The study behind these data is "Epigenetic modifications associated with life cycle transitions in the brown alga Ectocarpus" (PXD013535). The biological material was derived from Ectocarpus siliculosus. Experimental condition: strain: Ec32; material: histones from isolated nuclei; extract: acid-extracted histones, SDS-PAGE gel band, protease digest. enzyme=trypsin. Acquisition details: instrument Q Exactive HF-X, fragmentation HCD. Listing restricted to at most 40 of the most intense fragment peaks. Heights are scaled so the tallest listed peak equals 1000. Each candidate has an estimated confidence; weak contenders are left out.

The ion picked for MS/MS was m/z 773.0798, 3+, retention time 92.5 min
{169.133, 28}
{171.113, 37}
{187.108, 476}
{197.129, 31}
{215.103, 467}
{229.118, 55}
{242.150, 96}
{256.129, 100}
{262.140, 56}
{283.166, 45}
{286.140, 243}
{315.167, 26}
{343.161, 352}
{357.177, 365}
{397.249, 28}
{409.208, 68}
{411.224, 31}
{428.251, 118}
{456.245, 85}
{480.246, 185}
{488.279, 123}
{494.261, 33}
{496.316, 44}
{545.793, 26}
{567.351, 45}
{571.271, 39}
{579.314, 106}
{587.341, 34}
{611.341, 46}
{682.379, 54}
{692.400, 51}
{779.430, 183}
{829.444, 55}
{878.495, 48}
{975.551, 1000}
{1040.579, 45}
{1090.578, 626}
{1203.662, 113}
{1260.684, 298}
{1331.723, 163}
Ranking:
#1 YGLQYSVIQPGAPWGLPLTEK (prob. 0.60)
#2 something unlisted (prob. 0.40)
Fragment ions:
- 1040.58: y9
- 587.34: y5